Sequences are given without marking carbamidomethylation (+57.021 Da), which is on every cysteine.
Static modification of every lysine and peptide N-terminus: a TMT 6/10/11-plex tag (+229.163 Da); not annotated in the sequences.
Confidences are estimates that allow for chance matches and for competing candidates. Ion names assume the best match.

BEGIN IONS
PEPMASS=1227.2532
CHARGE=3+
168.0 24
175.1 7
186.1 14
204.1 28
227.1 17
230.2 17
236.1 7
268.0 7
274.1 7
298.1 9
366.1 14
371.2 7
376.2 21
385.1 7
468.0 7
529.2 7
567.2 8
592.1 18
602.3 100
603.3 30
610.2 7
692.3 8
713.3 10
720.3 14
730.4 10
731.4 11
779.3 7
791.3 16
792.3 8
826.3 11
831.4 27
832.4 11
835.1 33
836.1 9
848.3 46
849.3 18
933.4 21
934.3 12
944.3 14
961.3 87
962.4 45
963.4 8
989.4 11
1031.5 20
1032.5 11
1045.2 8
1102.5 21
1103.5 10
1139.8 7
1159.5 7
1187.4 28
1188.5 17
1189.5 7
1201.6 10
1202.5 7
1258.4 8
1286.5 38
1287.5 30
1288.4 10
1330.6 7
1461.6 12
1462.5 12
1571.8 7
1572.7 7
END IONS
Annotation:
y3 602.3
b8 961.3
b7 848.3
b8 M+1 962.4
b11 1286.5
y14++ 835.1
b11 M+1 1287.5
y3 M+1 603.3
b10 1187.4
y5 831.4
y1 376.2
y8 1102.5
a8 933.4
y7 1031.5
b3 592.1
b7 M+1 849.3
b10 M+1 1188.5
b6 791.3
y6 or b8-NH3 944.3
y4++ 366.1
b5 720.3
y5 M+1 832.4
y7 M+1 1032.5
y9 1201.6
y4 730.4
y4-NH3 713.3
b6 M+1 792.3
y13 M+1 1572.7
a10 1159.5
y9 M+1 1202.5
y10 1330.6
y13 1571.8
Top candidate: SCDGAAGLPEVPAESSSS[Phospho]PPGSEVASLTQPEK
Confidence: weak
Other possibilities: SCDGAAGLPEVPAESSS[Phospho]SPPGSEVASLTQPEK, very weak; SCDGAAGLPEVPAESS[Phospho]SSPPGSEVASLTQPEK, very weak; SCDGAAGLPEVPAES[Phospho]SSSPPGSEVASLTQPEK, very weak
Protein's organism: Homo sapiens
Neutral mass: 3678.738 Da

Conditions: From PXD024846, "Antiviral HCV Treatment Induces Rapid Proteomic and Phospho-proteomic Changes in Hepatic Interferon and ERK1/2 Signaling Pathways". Species: Homo sapiens. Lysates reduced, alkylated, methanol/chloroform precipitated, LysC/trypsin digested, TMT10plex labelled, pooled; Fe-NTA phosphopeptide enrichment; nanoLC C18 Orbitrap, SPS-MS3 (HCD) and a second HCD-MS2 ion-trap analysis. Experimental condition: material: liver biopsy; clinical group: chronic hepatitis C virus infection; treatment: before and after direct-acting antiviral therapy mixed in TMT plex. Tandem mass spectra were obtained on Orbitrap Fusion. Fragment tolerance: 0.5 m/z.